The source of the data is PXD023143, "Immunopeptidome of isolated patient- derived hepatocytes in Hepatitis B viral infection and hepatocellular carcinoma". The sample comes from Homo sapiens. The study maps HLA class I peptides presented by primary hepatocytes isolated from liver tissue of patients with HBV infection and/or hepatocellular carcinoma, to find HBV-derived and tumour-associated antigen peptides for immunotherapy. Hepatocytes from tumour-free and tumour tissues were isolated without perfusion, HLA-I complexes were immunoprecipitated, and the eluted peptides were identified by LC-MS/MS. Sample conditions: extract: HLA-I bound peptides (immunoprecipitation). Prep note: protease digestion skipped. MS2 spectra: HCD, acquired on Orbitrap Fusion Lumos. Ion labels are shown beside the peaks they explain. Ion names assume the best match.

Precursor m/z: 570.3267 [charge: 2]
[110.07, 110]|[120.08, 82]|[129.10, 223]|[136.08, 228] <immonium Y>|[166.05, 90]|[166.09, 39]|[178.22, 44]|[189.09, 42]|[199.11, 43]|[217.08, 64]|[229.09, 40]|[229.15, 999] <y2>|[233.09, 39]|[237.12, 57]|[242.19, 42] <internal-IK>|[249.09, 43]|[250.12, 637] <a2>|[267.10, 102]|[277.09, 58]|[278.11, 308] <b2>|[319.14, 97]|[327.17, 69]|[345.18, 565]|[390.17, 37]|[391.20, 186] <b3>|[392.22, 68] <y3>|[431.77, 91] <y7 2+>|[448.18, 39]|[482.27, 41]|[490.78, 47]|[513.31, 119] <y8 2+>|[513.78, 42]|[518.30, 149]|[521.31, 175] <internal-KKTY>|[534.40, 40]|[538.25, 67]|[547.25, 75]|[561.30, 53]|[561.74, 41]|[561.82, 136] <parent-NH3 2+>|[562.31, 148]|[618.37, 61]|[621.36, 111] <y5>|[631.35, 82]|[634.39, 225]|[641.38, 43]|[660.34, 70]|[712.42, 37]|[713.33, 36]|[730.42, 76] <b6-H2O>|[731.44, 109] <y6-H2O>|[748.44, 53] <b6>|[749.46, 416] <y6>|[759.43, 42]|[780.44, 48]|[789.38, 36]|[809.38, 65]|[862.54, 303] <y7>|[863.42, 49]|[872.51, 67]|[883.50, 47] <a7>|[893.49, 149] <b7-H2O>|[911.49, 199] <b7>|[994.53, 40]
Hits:
1) NYIKKTYPL (near certain)
Calculated mass: 1138.6386 Da
Explained intensity: 56%
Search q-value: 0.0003
Protein's organism: Homo sapiens
Neutral mass: 1138.639 Da
Order not shown by the fragments: K5-T6, P8-L9